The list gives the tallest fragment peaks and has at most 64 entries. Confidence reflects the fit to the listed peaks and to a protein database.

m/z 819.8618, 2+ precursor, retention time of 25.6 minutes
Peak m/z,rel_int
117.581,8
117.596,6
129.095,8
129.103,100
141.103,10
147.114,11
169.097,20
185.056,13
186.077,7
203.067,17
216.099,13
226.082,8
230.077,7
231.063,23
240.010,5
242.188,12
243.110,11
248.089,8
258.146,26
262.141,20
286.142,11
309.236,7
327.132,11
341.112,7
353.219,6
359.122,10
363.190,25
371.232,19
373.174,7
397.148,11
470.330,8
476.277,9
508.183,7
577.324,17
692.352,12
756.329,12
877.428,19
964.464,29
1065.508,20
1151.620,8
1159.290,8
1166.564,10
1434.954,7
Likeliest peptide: DDQNTTSGQDTLTDK (0.99)
Chemical formula: C63H103N19O32 | Calculated mass: 1637.7017 Da | Matched intensity: 54% | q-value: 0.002 | Neutral mass: 1637.709 Da | Residues the ladder does not order: G8-Q9
Marked peaks: y1-H2O (129.103), y1 (147.114), a2 (203.067), b2 (231.063), y2 (262.141), b3-H2O (341.112), b3 (359.122), y3 (363.190), y4 (476.277), y5 (577.324), y6 (692.352), y8 (877.428), y9 (964.464), y10 (1065.508), y11 (1166.564)

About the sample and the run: The study covers Candidatus Kuenenia stuttgartensis and Candidatus Brocadia sapporoensis. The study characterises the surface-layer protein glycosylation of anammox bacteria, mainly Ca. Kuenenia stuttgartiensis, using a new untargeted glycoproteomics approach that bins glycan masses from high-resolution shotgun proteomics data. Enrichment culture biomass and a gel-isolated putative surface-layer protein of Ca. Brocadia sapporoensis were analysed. Conditions of this sample: material: enrichment culture biomass. Cleavage enzyme: trypsin. Peptides were fragmented with HCD and the spectra were recorded on Q Exactive.